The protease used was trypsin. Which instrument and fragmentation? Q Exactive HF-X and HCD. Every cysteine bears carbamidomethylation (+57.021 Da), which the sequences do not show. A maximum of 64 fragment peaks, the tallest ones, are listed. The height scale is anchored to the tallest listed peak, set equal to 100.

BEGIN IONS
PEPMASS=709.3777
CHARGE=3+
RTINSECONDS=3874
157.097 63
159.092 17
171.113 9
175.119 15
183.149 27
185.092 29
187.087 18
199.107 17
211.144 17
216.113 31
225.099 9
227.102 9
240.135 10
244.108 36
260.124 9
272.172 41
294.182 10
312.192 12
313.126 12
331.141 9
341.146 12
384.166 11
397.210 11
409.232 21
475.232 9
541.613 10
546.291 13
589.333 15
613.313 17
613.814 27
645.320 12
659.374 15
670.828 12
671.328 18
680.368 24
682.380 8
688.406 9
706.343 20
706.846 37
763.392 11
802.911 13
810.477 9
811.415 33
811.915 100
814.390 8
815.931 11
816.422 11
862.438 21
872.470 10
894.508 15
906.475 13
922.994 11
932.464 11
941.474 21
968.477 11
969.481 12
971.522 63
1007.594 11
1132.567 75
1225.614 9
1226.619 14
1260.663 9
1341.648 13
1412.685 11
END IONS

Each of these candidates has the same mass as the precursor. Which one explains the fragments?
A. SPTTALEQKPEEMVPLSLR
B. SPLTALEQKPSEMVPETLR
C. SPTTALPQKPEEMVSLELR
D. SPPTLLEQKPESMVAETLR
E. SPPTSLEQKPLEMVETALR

(D)
Matched b and y ion counts: 3 for A, 5 for B, 3 for C, 11 for D and 7 for E.

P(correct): 99%
Explained peaks: 157.10 [a2+], 175.12 [y1+], 185.09 [b2+], 294.18 [PTL-H2O internal], 312.19 [PTL internal], 589.33 [y5+], 680.37 [y18+++], 682.38 [PTLLEQ internal], 688.41 [y6+], 815.93 [y14++], 872.47 [y15++], 906.48 [y8+], 922.99 [y16++], 971.52 [y17++], 1132.57 [y10+], 1260.66 [y11+]